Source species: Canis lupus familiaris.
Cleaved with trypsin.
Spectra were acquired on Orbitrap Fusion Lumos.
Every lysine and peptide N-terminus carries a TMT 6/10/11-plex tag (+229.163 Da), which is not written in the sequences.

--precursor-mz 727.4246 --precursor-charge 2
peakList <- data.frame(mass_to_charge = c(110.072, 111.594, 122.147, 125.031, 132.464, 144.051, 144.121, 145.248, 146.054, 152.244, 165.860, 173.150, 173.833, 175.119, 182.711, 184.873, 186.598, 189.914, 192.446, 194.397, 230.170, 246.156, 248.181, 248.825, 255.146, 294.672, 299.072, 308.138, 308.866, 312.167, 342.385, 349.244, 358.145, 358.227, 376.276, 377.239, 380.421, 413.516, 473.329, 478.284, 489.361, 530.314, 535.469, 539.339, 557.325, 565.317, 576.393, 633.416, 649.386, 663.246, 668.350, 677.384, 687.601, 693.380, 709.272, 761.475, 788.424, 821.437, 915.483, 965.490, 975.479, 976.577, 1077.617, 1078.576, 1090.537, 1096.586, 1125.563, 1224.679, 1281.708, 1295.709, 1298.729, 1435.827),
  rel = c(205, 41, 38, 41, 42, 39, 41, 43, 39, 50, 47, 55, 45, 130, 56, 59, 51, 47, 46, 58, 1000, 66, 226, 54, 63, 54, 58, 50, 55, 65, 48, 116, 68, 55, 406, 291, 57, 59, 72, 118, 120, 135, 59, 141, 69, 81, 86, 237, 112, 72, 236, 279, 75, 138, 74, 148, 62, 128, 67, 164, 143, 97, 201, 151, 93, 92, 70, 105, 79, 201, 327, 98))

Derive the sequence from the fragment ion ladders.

Charge 2+ and m/z 727.4246 put the neutral mass of the precursor at 1452.835 Da.

y-ion series, C-terminus onward, starting at 19.018 (water plus a proton):
y1 376.276: +357.258 = K(+229.16)
y2 489.361: +113.085 = L/I
y3 576.393: +87.032 = S
y4 633.416: +57.023 = G
y5 761.475: +128.059 = Q
y? 1077.617: +316.142 = a gap that this step does not resolve
How far from the last y ion to MH+? 376.22 = F with the terminal +229.16

b ladder as read from the N-terminus, with a proton (1.007) as the base:
b1 377.239: +376.232 = F with the terminal +229.16
b2 478.284: +101.045 = T
b3 565.317: +87.033 = S
b4 693.380: +128.063 = Q
b5 821.437: +128.057 = Q
b7 965.490: +144.053 = a gap consistent with G + S
b8 1078.576: +113.086 = L/I
Last b -> MH+ - H2O (whole peptide): 357.26 = K(+229.16)

The matching sequence is FTSQQGSIK, which has a calculated mass of 1452.834 Da. Note that the steps do not separate L from I.

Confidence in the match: 0.99
Explained peaks:
- whole tag, 230.170
- a1, 349.244
- y1, 376.276
- b1, 377.239
- b2, 478.284
- y2, 489.361
- b3, 565.317
- y3, 576.393
- y4, 633.416
- b4, 693.380
- y5, 761.475
- b5, 821.437
- b7, 965.490
- y8, 1077.617
- b8, 1078.576